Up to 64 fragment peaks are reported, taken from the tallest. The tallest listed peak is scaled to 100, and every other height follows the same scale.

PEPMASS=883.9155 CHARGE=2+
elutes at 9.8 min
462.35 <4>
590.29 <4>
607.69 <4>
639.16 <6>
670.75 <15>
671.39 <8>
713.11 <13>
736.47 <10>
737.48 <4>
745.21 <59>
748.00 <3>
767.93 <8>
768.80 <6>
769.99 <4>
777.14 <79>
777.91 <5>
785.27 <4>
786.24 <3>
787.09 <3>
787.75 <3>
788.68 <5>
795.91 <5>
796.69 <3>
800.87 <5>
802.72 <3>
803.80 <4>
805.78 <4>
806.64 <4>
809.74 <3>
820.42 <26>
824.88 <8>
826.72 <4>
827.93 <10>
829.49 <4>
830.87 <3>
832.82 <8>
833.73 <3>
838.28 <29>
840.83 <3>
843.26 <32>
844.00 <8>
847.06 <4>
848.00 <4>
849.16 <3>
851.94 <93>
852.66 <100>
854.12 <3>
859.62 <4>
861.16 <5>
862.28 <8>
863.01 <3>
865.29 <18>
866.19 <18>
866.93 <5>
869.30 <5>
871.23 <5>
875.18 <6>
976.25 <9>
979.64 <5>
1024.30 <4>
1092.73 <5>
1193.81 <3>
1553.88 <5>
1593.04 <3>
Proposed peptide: ITPDM[Oxidation]TLQNM[Oxidation]KGTER [0.99]
Chemical formula: C71H123N21O27S2
Calculated monoisotopic mass: 1765.8339 Da
Precursor error: -9.9 ppm
Cleavages seen: 6 of 14
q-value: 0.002
From protein: E3 SUMO-protein ligase RanBP2 (RANBP2, P49792)
Location: 2386-2400
Taxon: Homo sapiens
Fragment assignments:
462.35 y4
590.29 y5
979.64 y8
1092.73 y9
670.75 y11(2+)
777.14 y13(2+)
767.93 y13-H2O(2+)

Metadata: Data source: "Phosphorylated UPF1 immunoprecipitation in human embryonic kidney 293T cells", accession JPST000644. The sample derives from Homo sapiens. The sample: strain: HEK293T; material: cells; pre-treatment: okadaic acid 200 nM, 3 h; extract: immunoprecipitate, SDS-PAGE gel band, in-gel trypsin digest. The protein sample was treated with trypsin for digestion. Instrument: LTQ Orbitrap Elite. MS2 resolution: low (0.5 m/z tolerance).